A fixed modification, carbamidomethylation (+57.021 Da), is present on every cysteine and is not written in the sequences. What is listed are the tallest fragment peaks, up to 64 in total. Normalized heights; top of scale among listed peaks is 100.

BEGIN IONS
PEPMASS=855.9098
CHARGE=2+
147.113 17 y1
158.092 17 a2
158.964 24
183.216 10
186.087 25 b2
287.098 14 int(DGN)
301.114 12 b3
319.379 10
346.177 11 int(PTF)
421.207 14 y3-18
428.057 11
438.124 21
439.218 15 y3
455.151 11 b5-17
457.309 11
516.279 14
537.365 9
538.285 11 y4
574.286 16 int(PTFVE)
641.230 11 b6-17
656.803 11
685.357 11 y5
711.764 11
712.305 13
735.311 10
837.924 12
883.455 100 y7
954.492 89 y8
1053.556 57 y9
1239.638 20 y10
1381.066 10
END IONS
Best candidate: NADGNWVAPTFVEYK
Posterior probability: 99%
Chemical formula: C79H111N19O24; Calculated monoisotopic mass: 1709.8049 Da; Error: +0.1 ppm; Cleavages seen: 10 of 14; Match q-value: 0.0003; From protein: Uncharacterized protein (NVIE_027290, A0A060HPE4); Protein positions: 166-180; Species: Nitrososphaera viennensis; Precursor neutral mass: 1709.805 Da; Residues the ladder does not order: N1-A2, G4-N5, P9-T10, E13-Y14

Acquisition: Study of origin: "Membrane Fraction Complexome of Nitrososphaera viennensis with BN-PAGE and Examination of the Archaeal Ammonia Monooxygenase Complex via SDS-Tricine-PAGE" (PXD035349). Derived from Nitrososphaera viennensis EN76. Membrane fractions were isolated by ultracentrifugation, solubilised with DDM and separated by 3-12% BN-PAGE or 15% SDS-Tricine-PAGE. Gel bands were reduced, alkylated and digested with trypsin, chymotrypsin or GluC, then desalted on C18 StageTips. Analysis by nanoLC-MS/MS on a Q Exactive HF-X with HCD. The sample: strain: EN76; material: membrane fraction; medium: freshwater medium with ammonium chloride and pyruvate; setting: continuous bioreactor culture; extract: n-dodecyl-beta-D-maltoside solubilised membrane proteins, gel bands. Protein cleavage by trypsin. Fragment m/z values are singly charged equivalents where a charge could be assigned, and as recorded otherwise.